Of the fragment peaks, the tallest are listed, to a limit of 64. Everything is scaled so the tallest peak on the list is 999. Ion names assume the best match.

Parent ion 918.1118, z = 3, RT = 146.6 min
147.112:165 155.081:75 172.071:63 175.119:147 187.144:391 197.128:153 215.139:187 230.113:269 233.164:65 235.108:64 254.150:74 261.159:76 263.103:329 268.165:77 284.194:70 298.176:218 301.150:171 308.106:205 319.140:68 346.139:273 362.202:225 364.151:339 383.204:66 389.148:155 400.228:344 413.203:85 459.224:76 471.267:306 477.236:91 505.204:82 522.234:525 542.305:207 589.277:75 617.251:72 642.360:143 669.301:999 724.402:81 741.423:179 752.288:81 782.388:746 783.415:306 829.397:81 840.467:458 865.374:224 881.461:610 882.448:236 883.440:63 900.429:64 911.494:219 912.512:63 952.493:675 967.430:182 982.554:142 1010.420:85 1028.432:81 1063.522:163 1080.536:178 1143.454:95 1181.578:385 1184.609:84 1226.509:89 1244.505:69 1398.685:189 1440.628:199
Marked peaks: y1 = 147.11, int. TL-CO = 187.14, int. TL-H2O = 197.13, int. TL = 215.14, int. TQ = 230.11, int. IF-CO = 233.16, a2 = 235.11, int. IF = 261.16, b2 = 263.10, int. AVI = 284.19, int. TQA = 301.15, int. FC[Carbamidomethyl] = 308.11, b3-H2O = 346.14, y3 = 362.20, b3 = 364.15, int. LC[Carbamidomethyl]D = 389.15, b4-H2O = 459.22, b4 = 477.24, y4-NH3 = 505.20, y4 = 522.23, y5 = 669.30, b6 = 752.29, y6 = 782.39, b7 = 865.37, y7 = 881.46, y8 = 952.49, b8-H2O = 1010.42, b8 = 1028.43, y9-NH3 = 1063.52, y9 = 1080.54, b9 = 1143.45, y10 = 1181.58, b10-H2O = 1226.51, b10 = 1244.51, b12-H2O = 1440.63
Best candidate: FDTLC[Carbamidomethyl]DLYDTLTITQAVIFC[Carbamidomethyl]NTK
Probability correct: 99%
Chemical formula: C122H190N28O40S2
Error: +0.0 ppm
Matched intensity: 66%
Bond coverage: 17 of 22
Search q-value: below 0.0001
Species: Homo sapiens
Order not shown by the fragments: F1-D2, C5-D6, L11-I13, N21-T22

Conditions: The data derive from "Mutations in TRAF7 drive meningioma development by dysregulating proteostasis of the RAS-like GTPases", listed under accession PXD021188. Sample species: Homo sapiens. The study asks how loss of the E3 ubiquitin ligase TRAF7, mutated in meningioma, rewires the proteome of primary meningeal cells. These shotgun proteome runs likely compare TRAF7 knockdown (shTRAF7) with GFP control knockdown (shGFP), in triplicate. Conditions of this sample: material: primary meningeal cells; extract: tryptic digest, total proteome. enzyme=trypsin. Recorded on Q Exactive HF.